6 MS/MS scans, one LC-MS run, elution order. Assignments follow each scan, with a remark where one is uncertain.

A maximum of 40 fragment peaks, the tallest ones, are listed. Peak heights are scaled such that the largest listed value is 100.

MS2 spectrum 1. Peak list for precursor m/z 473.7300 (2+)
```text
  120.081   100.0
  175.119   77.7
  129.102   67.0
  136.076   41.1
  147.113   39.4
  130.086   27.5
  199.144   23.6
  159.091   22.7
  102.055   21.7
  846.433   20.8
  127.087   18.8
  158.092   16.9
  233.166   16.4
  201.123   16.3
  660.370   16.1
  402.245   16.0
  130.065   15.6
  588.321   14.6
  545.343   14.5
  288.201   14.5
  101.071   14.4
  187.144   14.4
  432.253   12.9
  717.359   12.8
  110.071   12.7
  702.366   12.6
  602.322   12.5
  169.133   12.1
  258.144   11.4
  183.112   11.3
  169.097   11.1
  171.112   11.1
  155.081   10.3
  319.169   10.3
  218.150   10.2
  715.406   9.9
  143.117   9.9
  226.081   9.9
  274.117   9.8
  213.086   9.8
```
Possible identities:
  QDNWNLR isolated at M+1	0.99
Backbone bonds with an ion: 5 of 6
Source protein: Uncharacterized protein (PTTT1_LOCUS39335, A0A8J9X6U3)
Location: 48-54
What each peak is: 175.12 = y(1), 288.20 = y(2), 402.25 = y(3), 588.32 = y(4), 702.37 = y(5), 158.09 = y(1)-NH3, 226.08 = b(2)-H2O, 101.07 = a(1), 159.09 = imm(W)

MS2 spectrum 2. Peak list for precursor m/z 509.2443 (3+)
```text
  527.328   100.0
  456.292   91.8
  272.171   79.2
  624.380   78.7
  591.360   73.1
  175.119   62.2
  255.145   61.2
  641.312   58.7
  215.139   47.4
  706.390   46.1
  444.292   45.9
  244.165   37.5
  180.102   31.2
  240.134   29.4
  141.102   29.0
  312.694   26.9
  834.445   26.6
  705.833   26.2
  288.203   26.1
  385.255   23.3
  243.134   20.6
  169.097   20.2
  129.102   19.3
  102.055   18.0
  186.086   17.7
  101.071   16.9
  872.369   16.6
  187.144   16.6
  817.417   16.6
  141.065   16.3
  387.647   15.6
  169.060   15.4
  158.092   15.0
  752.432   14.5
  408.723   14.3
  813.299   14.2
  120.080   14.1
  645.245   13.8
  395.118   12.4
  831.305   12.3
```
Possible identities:
  IESYQEGAPAAIPR plus an aluminium ion in place of three protons (+23.958 Da), site not determined	0.90
Source protein: Carbonic anhydrase (CA, Q945G8)
Location: 226-239
What each peak is: 175.12 = y(1), 272.17 = y(2), 385.26 = y(3), 456.29 = y(4), 527.33 = y(5), 624.38 = y(6), 312.69 = y(6)^2, 645.25 = b(5), 831.31 = b(7), 158.09 = y(1)-NH3, 255.15 = y(2)-NH3, 813.30 = b(7)-H2O, 141.10 = internal AP-CO, 169.10 = internal AP, 240.13 = internal APA, 101.07 = imm(Q), 102.06 = imm(E)

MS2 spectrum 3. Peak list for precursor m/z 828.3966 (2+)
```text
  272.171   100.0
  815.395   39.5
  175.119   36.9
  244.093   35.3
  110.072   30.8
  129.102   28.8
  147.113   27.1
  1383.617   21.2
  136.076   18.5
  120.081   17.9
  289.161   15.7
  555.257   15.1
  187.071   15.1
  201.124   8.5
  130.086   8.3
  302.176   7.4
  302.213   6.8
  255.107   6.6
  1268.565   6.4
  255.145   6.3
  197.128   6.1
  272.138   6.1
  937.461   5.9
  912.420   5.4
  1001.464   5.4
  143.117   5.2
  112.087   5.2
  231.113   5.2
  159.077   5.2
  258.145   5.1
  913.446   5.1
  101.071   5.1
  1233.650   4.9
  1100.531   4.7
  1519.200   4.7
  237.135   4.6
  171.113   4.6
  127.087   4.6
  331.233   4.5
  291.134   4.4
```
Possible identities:
  DRPELWDGALDDPR isolated at M+1	0.80
What each peak is: 175.12 = y(1), 272.17 = y(2), 272.14 = b(2), 912.42 = b(7), 1383.62 = b(12), 255.15 = y(2)-NH3, 255.11 = b(2)-NH3, 244.09 = internal DGA, 112.09 = imm(R-NH3)

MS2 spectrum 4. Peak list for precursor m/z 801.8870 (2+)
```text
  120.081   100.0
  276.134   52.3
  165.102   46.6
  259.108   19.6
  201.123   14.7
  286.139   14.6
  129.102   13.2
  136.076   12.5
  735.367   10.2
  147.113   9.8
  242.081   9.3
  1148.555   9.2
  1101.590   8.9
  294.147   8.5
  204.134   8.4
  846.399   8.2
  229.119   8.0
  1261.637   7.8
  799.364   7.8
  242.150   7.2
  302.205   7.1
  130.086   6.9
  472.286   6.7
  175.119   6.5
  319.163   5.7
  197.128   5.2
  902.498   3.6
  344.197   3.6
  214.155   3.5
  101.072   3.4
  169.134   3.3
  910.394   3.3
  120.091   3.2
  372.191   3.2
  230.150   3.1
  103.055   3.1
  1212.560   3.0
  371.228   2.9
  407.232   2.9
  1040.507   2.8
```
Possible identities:
  FQLGDIQGGYDLM(ox)K isolated at M+2	0.99
Backbone bonds with an ion: 7 of 13
Source protein: Uncharacterized protein (PHATR_46675, B5Y3F0)
Location: 239-252
What each peak is: 147.11 = y(1), 294.15 = y(2), 407.23 = y(3), 799.36 = y(7), 1040.51 = y(9), 1212.56 = y(11), 276.13 = b(2), 129.10 = y(1)-H2O, 130.09 = y(1)-NH3, 230.15 = y(2)-CH4SO, 735.37 = y(7)-CH4SO, 910.39 = y(8)-NH3, 1148.56 = y(11)-CH4SO, 1261.64 = y(12)-CH4SO, 259.11 = b(2)-NH3, 372.19 = b(3)-NH3, 201.12 = internal DI-CO, 214.16 = internal QL-CO, 229.12 = internal DI, 242.15 = internal QL, 286.14 = internal LGD, 101.07 = imm(Q), 120.08 = imm(F), 136.08 = imm(Y)

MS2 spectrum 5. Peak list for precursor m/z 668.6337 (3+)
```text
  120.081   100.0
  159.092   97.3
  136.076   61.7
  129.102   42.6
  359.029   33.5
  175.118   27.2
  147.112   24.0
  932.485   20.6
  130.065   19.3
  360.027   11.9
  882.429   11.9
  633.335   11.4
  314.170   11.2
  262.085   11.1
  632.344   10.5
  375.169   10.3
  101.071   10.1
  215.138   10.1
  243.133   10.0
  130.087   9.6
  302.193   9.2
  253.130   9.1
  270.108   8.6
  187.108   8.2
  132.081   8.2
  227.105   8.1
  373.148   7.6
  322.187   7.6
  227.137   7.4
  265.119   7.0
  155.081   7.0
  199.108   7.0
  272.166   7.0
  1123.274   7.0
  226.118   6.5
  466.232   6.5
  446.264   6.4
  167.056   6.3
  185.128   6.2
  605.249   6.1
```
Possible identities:
  M(ox)NIDTDTQWSYWEGIK isolated at M+1	0.85
Backbone bonds with an ion: 6 of 15
Source protein: fructose-bisphosphate aldolase (FbaC2, Q84X64)
Location: 345-360
What each peak is: 147.11 = y(1), 446.26 = y(4), 632.34 = y(5), 882.43 = y(7), 262.09 = b(2), 375.17 = b(3), 129.10 = y(1)-H2O, 130.09 = y(1)-NH3, 373.15 = internal WEG, 101.07 = imm(Q), 136.08 = imm(Y), 159.09 = imm(W)

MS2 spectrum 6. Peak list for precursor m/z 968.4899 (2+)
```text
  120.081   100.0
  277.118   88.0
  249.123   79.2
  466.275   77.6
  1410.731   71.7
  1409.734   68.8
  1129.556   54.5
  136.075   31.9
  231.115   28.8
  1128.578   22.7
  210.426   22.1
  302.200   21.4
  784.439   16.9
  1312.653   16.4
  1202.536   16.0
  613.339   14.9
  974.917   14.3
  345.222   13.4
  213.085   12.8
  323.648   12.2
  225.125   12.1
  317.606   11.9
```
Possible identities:
  FEFTPALTEDGIFPPPR isolated at M+2	0.90
Backbone bonds with an ion: 5 of 16
Source protein: NADH:ubiquinone reductase (non-electrogenic) (PTTT1_LOCUS53510, A0A8J9TFD5)
Location: 536-552
What each peak is: 466.28 = y(4), 613.34 = y(5), 1128.58 = y(10), 1409.73 = y(13), 277.12 = b(2), 249.12 = a(2), 120.08 = imm(F), 1410.73 = y(13)+i

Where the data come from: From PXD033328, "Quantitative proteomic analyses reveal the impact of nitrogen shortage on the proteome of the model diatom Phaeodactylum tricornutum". Source species: Phaeodactylum tricornutum. Proteins were subjected to digestion with trypsin. Setup: Q Exactive HF, HCD.